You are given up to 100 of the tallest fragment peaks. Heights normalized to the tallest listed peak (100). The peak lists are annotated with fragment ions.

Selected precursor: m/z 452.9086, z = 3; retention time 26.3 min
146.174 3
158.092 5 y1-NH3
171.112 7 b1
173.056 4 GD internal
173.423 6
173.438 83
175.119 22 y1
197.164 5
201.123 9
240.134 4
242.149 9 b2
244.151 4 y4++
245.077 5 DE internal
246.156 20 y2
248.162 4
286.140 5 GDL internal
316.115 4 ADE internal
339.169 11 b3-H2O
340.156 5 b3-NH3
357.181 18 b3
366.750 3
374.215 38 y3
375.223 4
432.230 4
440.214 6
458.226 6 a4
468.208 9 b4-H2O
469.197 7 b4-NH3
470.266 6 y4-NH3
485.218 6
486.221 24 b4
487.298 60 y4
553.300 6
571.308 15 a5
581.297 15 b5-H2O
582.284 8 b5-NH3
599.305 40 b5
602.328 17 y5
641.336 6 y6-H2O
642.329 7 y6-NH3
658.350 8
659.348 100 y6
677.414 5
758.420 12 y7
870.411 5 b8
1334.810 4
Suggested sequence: [Acetyl]-KADELVGDLQAR [probable, 90%]
Modifications: acetylation on the N-terminus; Theoretical neutral mass: 1355.7045 Da; Share of listed intensity explained: 75%; Cleavages seen: 11 of 11; Source protein: ATP-dependent RNA helicase CshA (CD630_07610, Q189V7); Protein's organism: Clostridioides difficile; Neutral mass: 1355.704 Da

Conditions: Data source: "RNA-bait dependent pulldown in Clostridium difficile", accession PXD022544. Taxonomy: Clostridioides difficile 630. RNA-binding proteins of Clostridium difficile strain 630 were captured from cell lysate with biotinylated bait RNAs on streptavidin beads and identified by mass spectrometry. Sample conditions: strain: 630; material: cell lysate; extract: RNA-bait pull-down eluate (streptavidin beads). Cleavage enzyme: trypsin. Mass spectrometer Orbitrap Fusion, fragmentation HCD.